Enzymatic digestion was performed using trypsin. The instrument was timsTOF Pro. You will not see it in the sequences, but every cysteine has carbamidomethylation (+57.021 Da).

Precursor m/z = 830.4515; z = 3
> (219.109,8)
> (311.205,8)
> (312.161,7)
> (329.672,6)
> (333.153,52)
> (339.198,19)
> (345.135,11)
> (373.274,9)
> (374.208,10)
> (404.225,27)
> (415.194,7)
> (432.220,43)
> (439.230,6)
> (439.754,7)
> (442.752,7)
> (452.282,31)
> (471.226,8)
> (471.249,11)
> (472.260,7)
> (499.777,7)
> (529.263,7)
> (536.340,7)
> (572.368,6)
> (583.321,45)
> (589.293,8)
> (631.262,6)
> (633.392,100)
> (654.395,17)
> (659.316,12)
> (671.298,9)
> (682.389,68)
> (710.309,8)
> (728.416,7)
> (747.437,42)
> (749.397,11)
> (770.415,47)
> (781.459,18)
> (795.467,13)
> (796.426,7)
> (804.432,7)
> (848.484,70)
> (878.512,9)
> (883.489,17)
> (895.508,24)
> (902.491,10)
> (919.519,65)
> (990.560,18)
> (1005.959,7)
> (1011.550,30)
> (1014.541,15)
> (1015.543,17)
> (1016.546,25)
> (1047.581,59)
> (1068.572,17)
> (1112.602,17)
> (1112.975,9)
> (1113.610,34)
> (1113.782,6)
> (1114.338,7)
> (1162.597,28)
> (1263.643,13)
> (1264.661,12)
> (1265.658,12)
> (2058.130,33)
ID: AFNVPQILMVITDGAATNPYILK (0.99)
Elemental formula: C115H185N27O32S | Calculated mass: 2488.3400 Da | Explained intensity: 71% | Backbone bonds with an ion: 18 of 22 | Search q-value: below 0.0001 | From protein: VWFA domain-containing protein (A0A8C9XHF1) | Position in protein: 1092-1114 | Residues the ladder does not order: A1-F2, Q6-I7, I21-K23
Annotated peaks: 219.109 = b2, 333.153 = b3, 339.198 = internal PQI, 345.135 = internal TDGA, 373.274 = y3, 374.208 = internal PYI, 404.225 = a4, 415.194 = b4-NH3, 432.220 = b4, 439.230 = internal NVPQ, 452.282 = internal PQIL, 529.263 = b5, 536.340 = y4, 583.321 = internal PQILM, 633.392 = y5, 682.389 = internal PQILMV, 747.437 = y6, 770.415 = b7, 848.484 = y7, 883.489 = b8, 902.491 = y8-NH3, 919.519 = y8, 990.560 = y9, 1014.541 = b9, 1015.543 = b9 M+1, 1047.581 = y10, 1113.610 = b10, 1162.597 = y11, 1263.643 = y12, 2058.130 = y19